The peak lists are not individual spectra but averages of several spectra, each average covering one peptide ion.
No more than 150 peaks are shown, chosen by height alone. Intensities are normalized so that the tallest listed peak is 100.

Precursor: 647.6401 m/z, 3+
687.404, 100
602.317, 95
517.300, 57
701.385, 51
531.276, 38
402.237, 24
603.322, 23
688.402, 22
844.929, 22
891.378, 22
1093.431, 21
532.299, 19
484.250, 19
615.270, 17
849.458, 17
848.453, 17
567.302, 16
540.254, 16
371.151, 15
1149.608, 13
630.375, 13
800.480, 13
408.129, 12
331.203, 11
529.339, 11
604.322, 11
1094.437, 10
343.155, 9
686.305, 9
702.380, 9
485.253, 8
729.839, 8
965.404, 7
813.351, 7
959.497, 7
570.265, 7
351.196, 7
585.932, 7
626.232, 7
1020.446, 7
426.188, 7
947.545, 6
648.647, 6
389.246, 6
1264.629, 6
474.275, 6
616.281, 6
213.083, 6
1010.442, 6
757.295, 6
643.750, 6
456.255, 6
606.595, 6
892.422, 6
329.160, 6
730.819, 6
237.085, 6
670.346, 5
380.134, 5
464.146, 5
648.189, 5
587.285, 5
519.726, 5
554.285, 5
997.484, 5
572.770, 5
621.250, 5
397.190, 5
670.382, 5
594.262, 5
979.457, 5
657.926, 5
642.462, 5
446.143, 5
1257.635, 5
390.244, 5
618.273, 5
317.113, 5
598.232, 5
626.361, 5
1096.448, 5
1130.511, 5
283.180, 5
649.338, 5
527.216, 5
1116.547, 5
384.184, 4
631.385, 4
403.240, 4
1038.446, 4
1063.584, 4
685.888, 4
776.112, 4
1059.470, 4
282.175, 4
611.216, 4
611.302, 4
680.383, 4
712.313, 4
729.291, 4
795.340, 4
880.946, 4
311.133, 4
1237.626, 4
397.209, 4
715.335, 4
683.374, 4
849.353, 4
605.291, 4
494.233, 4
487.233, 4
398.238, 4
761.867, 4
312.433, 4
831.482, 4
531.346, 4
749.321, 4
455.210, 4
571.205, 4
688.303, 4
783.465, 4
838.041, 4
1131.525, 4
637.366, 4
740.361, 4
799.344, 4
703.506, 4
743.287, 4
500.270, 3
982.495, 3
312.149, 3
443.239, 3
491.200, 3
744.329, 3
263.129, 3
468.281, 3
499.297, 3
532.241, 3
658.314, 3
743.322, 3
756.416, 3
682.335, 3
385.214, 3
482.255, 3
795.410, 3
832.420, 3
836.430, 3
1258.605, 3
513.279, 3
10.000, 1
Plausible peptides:
1. SDPAIMAYDEFVAEAVGR [0.99]
PTMs: none; Elemental formula: C85H129N21O29S; Monoisotopic mass: 1939.8986 Da; Matched intensity: 36%; Bond coverage: 10 of 17; Order taken from the database: S1-A4, I5-M6, D9-E10, V16-R18
Marked peaks:
602.317: y6
701.385: y7
531.276: y5
402.237: y4
603.322: y6 isotope
1093.431: b10
484.250: PAIMA internal
615.270: b6
849.458: y8 isotope
848.453: y8
371.151: b4
408.129: YDE internal
331.203: y3
604.322: y6 2nd isotope
1094.437: b10 isotope
343.155: a4
686.305: b7
702.380: y7 isotope
485.253: PAIMA internal isotope
351.196: y7^2+
616.281: b6 isotope
587.285: a6
403.240: y4 isotope
282.175: PAI internal
683.374: y7-18
849.353: b8
491.200: DEFV internal
658.314: a7
385.214: y4-17
513.279: y5-18

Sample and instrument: The specimen is from Zea mays. Ions fragmented via CID.